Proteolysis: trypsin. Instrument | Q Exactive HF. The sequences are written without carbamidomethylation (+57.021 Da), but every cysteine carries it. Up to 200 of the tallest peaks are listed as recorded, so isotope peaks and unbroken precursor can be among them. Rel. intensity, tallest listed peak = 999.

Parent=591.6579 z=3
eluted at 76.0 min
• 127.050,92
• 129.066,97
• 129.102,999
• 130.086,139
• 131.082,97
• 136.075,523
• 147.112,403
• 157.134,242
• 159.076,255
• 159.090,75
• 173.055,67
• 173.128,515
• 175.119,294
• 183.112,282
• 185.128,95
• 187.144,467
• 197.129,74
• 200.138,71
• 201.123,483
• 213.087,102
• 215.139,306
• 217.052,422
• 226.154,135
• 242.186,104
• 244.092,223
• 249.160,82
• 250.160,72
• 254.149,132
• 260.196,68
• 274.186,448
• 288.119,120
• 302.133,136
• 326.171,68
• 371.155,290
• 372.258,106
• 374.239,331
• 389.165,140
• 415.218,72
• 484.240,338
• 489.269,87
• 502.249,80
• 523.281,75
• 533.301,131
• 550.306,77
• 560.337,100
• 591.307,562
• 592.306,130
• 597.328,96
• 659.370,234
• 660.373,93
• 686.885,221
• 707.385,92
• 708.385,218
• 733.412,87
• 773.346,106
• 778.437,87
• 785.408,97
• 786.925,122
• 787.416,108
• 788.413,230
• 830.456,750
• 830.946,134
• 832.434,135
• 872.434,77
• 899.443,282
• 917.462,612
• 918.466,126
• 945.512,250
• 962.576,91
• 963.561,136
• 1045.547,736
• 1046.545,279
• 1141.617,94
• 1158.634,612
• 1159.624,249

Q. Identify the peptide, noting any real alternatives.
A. ISAETIIKEQ[+0.9840]GLDNLK (secure)

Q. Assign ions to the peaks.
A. y1 +K (147.112) | y2 +L (260.196) | y3 +N (374.239) | y4 +D (489.269) | y6 +GL (659.370) | y7 +Q[+0.9840] (788.413) | y8 +E (917.462) | y9 +K (1045.547) | y9 2+ (523.281) | y10 +I (1158.634) | y12 2+ +TI (686.885) | y14 2+ +AE (786.925) | b2 +IS (201.123) | b5 +AET (502.249) | y1-H2O (129.102) | y1-NH3 (130.086) | y2-H2O (242.186) | y8-H2O (899.443) | y10-NH3 (1141.617) | b2-H2O (183.112) | b3-H2O (254.149) | b5-H2O (484.240) | b6-H2O (597.328) | a2 (173.128) | internal-SA-CO (131.082) | internal-SA (159.076) | internal-TI-CO (187.144) | internal-TI-H2O (197.129) | internal-TI (215.139) | internal-SAE (288.119) | internal-AET (302.133) | internal-SAET (389.165) | internal-AETI (415.218) | y6 M+1 (660.373) | y8 M+1 (918.466) | y9 M+1 (1046.545)

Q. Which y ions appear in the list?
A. y1, y2, y3, y4, y6, y7, y8, y9, y10, y12 and y14.

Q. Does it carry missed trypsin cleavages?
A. 1, namely after K8.

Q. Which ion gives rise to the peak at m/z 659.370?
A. For m/z 659.370, the assignment is y6: the last 6 residues (GLDNLK), charge 1+.

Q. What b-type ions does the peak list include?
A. b2 and b5.